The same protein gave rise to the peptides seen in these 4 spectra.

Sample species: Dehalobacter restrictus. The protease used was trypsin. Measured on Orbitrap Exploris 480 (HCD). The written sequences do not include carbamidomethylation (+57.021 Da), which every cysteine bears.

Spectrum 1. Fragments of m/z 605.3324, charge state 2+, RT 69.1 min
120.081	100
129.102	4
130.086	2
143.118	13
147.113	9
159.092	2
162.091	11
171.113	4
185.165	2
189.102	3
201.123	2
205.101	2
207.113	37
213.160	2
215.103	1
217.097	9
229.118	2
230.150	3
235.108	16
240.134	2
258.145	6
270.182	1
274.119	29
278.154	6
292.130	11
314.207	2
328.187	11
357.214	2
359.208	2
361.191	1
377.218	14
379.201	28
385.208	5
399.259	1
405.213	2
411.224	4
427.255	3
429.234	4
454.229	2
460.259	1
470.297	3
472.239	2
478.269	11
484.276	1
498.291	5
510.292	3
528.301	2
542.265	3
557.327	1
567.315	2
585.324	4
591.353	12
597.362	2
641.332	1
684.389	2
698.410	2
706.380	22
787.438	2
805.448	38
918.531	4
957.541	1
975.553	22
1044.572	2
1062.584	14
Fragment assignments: [(147.113, "y1"), (278.154, "y2"), (379.201, "y3"), (478.269, "y4"), (591.353, "y5"), (706.380, "y6"), (805.448, "y7"), (918.531, "y8"), (975.553, "y9"), (1062.584, "y10"), (235.108, "b2"), (292.130, "b3"), (405.213, "b4"), (129.102, "y1-H2O"), (130.086, "y1-NH3"), (361.191, "y3-H2O"), (460.259, "y4-H2O"), (787.438, "y7-H2O"), (957.541, "y9-H2O"), (1044.572, "y10-H2O"), (217.097, "b2-H2O"), (274.119, "b3-H2O"), (207.113, "a2"), (377.218, "a4"), (143.118, "int GI-CO"), (171.113, "int GI"), (185.165, "int IV-CO"), (201.123, "int VT"), (213.160, "int IV"), (215.103, "int VD"), (229.118, "int DL"), (240.134, "int SGI-H2O"), (258.145, "int SGI"), (270.182, "int GIV"), (314.207, "int LVT"), (328.187, "int IVD"), (357.214, "int SGIV"), (385.208, "int GIVD"), (427.255, "int VDLV"), (429.234, "int DLVT"), (120.081, "immonium F")]
Suggested sequence: FSGIVDLVTMK
Reliability: confident
Not ruled out: none close

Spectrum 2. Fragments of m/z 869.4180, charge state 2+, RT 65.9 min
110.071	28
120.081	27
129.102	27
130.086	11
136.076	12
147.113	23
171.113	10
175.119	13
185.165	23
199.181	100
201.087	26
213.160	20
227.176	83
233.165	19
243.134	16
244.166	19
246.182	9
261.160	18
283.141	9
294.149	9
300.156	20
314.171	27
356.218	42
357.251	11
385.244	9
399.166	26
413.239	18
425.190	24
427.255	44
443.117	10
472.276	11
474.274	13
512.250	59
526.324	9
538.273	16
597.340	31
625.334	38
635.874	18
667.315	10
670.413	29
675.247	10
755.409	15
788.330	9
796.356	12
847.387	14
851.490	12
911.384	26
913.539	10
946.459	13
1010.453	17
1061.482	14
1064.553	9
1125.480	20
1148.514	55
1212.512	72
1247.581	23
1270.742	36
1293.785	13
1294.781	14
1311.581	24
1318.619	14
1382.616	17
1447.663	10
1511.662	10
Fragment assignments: [(147.113, "y1"), (294.149, "y2"), (425.190, "y3"), (538.273, "y4"), (667.315, "y5"), (796.356, "y6"), (911.384, "y7"), (1010.453, "y8"), (1125.480, "y9"), (1212.512, "y10"), (1311.581, "y11"), (1382.616, "y12"), (1511.662, "y13"), (227.176, "b2"), (356.218, "b3"), (427.255, "b4"), (526.324, "b5"), (129.102, "y1-H2O"), (130.086, "y1-NH3"), (474.274, "y4-CH4SO"), (847.387, "y7-CH4SO"), (946.459, "y8-CH4SO"), (1061.482, "y9-CH4SO"), (1148.514, "y10-CH4SO"), (1247.581, "y11-CH4SO"), (1318.619, "y12-CH4SO"), (1447.663, "y13-CH4SO"), (199.181, "a2"), (300.156, "int EAV"), (314.171, "int LEA"), (413.239, "int LEAV")]
Suggested sequence: LLEAVSDVDEELMM(+15.99)K
Reliability: probable
Not ruled out: none close

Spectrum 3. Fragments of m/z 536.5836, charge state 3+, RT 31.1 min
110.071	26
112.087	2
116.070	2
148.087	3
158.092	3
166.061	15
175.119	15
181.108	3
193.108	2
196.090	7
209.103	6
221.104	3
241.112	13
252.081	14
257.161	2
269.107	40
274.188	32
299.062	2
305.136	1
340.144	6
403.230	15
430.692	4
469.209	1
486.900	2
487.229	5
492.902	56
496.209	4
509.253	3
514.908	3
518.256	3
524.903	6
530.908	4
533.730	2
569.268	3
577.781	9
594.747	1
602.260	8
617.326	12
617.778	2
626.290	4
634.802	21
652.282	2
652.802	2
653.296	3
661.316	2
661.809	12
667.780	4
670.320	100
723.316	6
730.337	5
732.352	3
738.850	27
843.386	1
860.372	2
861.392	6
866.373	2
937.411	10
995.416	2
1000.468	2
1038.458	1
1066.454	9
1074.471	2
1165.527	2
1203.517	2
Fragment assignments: [(175.119, "y1"), (274.188, "y2"), (403.230, "y3"), (518.256, "y4"), (617.326, "y5"), (732.352, "y6"), (861.392, "y7"), (509.253, "y8^2"), (577.781, "y9^2"), (634.802, "y10^2"), (670.320, "y11^2"), (738.850, "y12^2"), (492.902, "y12^3"), (269.107, "b2"), (340.144, "b3"), (496.209, "b8^2"), (667.780, "b11^2"), (158.092, "y1-NH3"), (257.161, "y2-NH3"), (843.386, "y7-H2O"), (1000.468, "y8-NH3"), (569.268, "y9-NH3^2"), (626.290, "y10-NH3^2"), (661.316, "y11-H2O^2"), (661.809, "y11-NH3^2"), (730.337, "y12-NH3^2"), (594.747, "b10-NH3^2"), (241.112, "a2"), (530.908, "p-NH3^3"), (181.108, "int HA-CO"), (209.103, "int HA"), (110.071, "immonium H"), (112.087, "immonium R-NH3")]
Suggested sequence: MHANHREDVDEVR
Reliability: confident
Not ruled out: none close

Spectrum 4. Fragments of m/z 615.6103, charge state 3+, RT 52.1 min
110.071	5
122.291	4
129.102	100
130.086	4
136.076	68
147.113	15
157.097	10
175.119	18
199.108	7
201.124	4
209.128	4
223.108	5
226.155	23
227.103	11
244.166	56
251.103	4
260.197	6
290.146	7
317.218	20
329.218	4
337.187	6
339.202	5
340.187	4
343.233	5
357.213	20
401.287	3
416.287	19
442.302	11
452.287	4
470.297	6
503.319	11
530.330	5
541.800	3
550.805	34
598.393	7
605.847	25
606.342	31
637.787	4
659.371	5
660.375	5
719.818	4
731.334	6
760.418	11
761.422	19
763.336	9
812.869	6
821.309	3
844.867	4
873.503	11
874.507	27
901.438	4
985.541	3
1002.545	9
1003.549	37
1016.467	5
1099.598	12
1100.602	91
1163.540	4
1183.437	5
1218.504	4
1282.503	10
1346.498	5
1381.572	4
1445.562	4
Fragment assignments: [(147.113, "y1"), (244.166, "y2"), (343.233, "y3"), (901.438, "y7"), (1016.467, "y8"), (1163.540, "y9"), (719.818, "y11^2"), (763.336, "y12^2"), (844.867, "y13^2"), (157.097, "b2"), (130.086, "y1-NH3"), (637.787, "y10-NH3^2"), (731.334, "y12-CH4SO^2"), (812.869, "y13-CH4SO^2"), (129.102, "a2"), (110.071, "immonium H"), (136.076, "immonium Y")]
Suggested sequence: GVYSM(+15.99)QFDHYEEVPK
Reliability: confident
Not ruled out: none close
Probable co-eluting peptide: KPELTEELIR, charge 2, m/z 614.35; its peaks: y1 175.119, b2 226.155, y3 401.287, y4 530.330, y5 659.371, y6 760.418, y7 873.503, y8 1002.545, y9 1099.598

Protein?
Elongation factor G (fusA, A0A857DG05).

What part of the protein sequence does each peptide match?
FSGIVDLVTMK (172-182), LLEAVSDVDEELMMK (214-228), MHANHREDVDEVR (357-369), GVYSMQFDHYEEVPK (665-679).

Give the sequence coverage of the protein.
The coverage comes to 54 of 692 residues, or 8%.